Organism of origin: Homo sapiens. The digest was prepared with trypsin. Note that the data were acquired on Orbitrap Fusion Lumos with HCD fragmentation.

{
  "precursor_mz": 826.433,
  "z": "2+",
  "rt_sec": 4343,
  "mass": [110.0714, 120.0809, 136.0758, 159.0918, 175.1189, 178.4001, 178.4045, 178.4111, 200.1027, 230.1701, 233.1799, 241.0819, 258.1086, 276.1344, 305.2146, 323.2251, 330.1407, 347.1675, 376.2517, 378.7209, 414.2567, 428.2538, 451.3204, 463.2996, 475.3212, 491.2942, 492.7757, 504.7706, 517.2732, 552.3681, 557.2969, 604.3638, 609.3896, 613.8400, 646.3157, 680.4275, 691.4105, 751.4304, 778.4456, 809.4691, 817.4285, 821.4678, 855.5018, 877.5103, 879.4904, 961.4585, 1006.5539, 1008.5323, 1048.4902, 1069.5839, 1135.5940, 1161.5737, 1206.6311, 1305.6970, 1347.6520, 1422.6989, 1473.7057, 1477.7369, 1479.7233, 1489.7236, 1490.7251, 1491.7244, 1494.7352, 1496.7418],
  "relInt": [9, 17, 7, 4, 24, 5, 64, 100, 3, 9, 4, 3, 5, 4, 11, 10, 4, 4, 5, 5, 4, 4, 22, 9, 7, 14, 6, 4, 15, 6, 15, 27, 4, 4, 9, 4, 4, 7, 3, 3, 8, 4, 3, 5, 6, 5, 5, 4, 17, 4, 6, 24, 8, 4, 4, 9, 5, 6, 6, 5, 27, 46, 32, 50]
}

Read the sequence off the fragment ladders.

Precursor neutral mass is 1650.851 Da (m/z 826.433, charge state 2+).

y fragments, read from the C-terminus, starting with one water and one proton (19.018):
y1 175.1189: +156.1011 = R
y3 347.1675: +172.0486 = tentatively D + G, order unknown
y5 517.2732: +170.1057 = tentatively A + V, or G + L/I, order unknown
y6 646.3157: +129.0425 = E
y ion 961.4585: +315.1428 = a stretch of undetermined residues
y ion 1048.4902: +87.0317 = S
y ion 1161.5737: +113.0835 = L/I
Final y -> MH+: 490.29 = W with the terminal +304.21

Start at 1.007 (a proton) and follow the b series from the N-terminus:
b1 491.2942: +490.2869 = W with the terminal +304.21
b3 691.4105: +200.1163 = tentatively L/I + S, or T + V, order unknown
b4 778.4456: +87.0351 = S
b5 877.5103: +99.0647 = V
b6 1006.5539: +129.0436 = E
b7 1135.5940: +129.0401 = E
b8 1206.6311: +71.0371 = A
b9 1305.6970: +99.0659 = V
b11 1477.7369: +172.0399 = tentatively D + G, order unknown
MH+ minus water minus the last b ion: 156.11 = R

What the steps support is [+304.2071]-WLSSVEEAV(172.0399 Da)R; they leave the rest open. I and L are not distinguished.

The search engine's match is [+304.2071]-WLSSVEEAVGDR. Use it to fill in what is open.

The gap of 172.0399 is GD, calculated 172.048.
Peptide mass: 1650.854 Da (calculated).

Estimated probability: 0.99
Fragment assignments: 175.1189: y1, 347.1675: y3, 517.2732: y5, 646.3157: y6, 961.4585: y9, 1048.4902: y10, 1161.5737: y11, 491.2942: b1, 691.4105: b3, 778.4456: b4, 877.5103: b5, 1006.5539: b6, 1135.5940: b7, 1206.6311: b8, 1305.6970: b9, 1477.7369: b11, 330.1407: y3-NH3, 463.2996: a1, 817.4285: parent-H2O^2, 159.0918: immonium W, 305.2146: cleaved tag